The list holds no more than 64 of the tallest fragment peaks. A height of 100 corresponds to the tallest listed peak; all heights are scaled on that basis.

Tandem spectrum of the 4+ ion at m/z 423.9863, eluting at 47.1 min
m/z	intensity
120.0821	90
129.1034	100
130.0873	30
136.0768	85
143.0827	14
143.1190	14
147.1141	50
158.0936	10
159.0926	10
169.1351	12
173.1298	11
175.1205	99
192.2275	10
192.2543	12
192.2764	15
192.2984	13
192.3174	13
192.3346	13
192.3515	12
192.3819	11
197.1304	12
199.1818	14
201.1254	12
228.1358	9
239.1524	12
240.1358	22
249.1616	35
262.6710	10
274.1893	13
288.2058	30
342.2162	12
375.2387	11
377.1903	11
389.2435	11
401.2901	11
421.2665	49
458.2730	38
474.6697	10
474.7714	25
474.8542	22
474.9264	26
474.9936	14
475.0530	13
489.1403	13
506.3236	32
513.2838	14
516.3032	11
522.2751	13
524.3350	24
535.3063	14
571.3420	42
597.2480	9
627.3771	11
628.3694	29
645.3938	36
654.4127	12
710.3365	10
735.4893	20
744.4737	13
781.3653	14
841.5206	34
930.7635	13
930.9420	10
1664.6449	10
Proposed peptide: AAESHWGLPVQKLEK
Conf.: 99%
Bond coverage: 7 of 14
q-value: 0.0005
From protein: Protein SLX4IP (SLX4IP, Q5VYV7)
Location: 228-242
Species: Homo sapiens
Observed mass: 1691.916 Da
Residues whose order the peaks leave open: E3-W6, G7-L8, Q11-K12, L13-E14
Peak identities:
mz,ion
147.11,y1
389.24,y3
645.39,y5
744.47,y6
841.52,y7
421.27,y7++
506.32,y9++
143.08,b2
129.10,y1-H2O
130.09,y1-NH3
627.38,y5-H2O
628.37,y5-NH3
159.09,imm W

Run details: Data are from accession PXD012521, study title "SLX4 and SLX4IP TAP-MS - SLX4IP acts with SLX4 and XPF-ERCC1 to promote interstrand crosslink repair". Species sampled: Homo sapiens. Streptavidin then S-protein bead tandem affinity purification from HEK293T lysates; SDS-PAGE, in-gel trypsin digestion; nanoLC (Reprosil C18, 75-min gradient) on Q Exactive Plus, data-dependent MS/MS. Experimental condition: strain: HEK293T; material: cells; genotype: stable expression of C-terminal SFB-tagged SLX4IP; treatment: untreated; extract: tandem affinity purification (streptavidin and S-protein beads). Protease used: trypsin. Dissociation method: HCD.